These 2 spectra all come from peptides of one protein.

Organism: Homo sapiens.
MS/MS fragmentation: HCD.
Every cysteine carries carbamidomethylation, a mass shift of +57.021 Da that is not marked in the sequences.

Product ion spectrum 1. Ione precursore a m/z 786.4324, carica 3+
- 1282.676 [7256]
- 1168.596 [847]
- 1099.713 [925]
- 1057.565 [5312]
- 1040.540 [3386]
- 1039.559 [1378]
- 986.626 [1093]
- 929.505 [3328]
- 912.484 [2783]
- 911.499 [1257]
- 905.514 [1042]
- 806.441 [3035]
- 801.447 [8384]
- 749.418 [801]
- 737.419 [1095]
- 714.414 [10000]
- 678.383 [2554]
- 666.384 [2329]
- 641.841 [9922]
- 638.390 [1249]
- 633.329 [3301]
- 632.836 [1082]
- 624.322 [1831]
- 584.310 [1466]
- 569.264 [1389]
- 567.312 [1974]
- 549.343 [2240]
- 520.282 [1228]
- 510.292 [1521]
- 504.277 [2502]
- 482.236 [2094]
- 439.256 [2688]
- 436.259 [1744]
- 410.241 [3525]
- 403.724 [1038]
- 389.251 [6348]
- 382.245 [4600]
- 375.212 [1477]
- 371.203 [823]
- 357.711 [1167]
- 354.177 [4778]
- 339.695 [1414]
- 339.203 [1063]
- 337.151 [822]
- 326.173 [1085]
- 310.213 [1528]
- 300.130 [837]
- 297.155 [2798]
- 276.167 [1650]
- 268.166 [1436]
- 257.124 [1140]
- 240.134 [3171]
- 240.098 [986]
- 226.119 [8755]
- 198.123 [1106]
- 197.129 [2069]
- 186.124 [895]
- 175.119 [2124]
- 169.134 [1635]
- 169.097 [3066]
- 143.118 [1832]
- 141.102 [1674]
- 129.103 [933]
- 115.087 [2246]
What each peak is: 175.119 = y1 +R, 276.167 = y2 +T, 389.251 = y3 +L, 504.277 = y4 +D, 714.414 = y6 +PL, 357.711 = y6++, 801.447 = y7 +S, 929.505 = y8 +Q, 1057.565 = y9 +Q, 1282.676 = y11 +PQ, 641.841 = y11++, 268.166 = b3 +GLP, 339.203 = b4 +A, 410.241 = b5 +A, 186.124 = y3-H2O++, 911.499 = y8-H2O, 912.484 = y8-NH3, 1039.559 = y9-H2O, 1040.540 = y9-NH3, 520.282 = y9-H2O++, 1168.596 = y10-NH3, 584.310 = y10-H2O++, 632.836 = y11-H2O++, 633.329 = y11-NH3++, 143.118 = a2, 382.245 = a5, 141.102 = internal PA-CO, 169.097 = internal PA, 169.134 = internal PV-CO, 197.129 = internal PV, 198.123 = internal PQ-CO, 226.119 = internal PQ, 240.134 = internal PAA, 257.124 = internal QQ, 310.213 = internal PVL, 326.173 = internal PLD, 354.177 = internal PQQ, 436.259 = internal PAAPV, 439.256 = internal PVLE, 482.236 = internal PQQQ, 510.292 = internal PVLEA, 549.343 = internal PAAPVL, 567.312 = internal PVLEAG, 569.264 = internal PQQQS
Putative peptide: GLPAAPVLEAGVPQQQSPLDLTR
Estimated probability: 99%

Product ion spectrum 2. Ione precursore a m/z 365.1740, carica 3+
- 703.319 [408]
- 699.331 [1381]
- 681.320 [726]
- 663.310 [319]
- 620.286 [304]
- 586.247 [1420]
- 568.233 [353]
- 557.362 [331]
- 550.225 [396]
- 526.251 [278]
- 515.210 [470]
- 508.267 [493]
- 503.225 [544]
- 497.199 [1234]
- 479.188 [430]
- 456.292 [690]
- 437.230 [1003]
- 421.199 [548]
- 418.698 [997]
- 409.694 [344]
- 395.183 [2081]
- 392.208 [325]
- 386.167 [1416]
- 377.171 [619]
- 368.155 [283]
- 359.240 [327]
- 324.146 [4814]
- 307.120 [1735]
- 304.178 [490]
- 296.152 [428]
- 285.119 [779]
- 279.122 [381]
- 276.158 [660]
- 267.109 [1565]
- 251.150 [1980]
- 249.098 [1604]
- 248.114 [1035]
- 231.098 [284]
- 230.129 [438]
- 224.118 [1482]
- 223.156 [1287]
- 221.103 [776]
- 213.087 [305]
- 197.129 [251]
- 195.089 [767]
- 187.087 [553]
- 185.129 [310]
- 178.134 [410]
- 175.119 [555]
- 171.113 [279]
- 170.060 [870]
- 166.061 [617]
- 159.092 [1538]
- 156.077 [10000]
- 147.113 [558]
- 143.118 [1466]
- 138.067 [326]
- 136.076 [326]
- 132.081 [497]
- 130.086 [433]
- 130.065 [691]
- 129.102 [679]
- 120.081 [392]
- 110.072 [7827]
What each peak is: 156.077 = y1 +H, 285.119 = y2 +E, 386.167 = y3 +T, 515.210 = y4 +E, 586.247 = y5 +A, 699.331 = y6 +L, 418.698 = y7++ +H, 395.183 = b3 +AWH, 508.267 = b4 +L, 138.067 = y1-H2O, 267.109 = y2-H2O, 368.155 = y3-H2O, 497.199 = y4-H2O, 568.233 = y5-H2O, 681.320 = y6-H2O, 409.694 = y7-H2O++, 377.171 = b3-H2O, 230.129 = a2, 185.129 = internal LA, 213.087 = internal ET-H2O, 223.156 = internal HL-CO, 231.098 = internal ET, 251.150 = internal HL, 296.152 = internal WH-CO, 324.146 = internal WH, 437.230 = internal WHL, 110.072 = H immonium, 159.092 = W immonium
Putative peptide: AWHLAETEH
Estimated probability: 99%

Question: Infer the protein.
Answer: Tumor necrosis factor receptor superfamily member 3 (LTBR, P36941).

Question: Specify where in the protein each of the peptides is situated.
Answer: GLPAAPVLEAGVPQQQSPLDLTR (307-329), AWHLAETEH (409-417).

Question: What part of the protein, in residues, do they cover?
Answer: Coverage = 32/435 residues = 7%.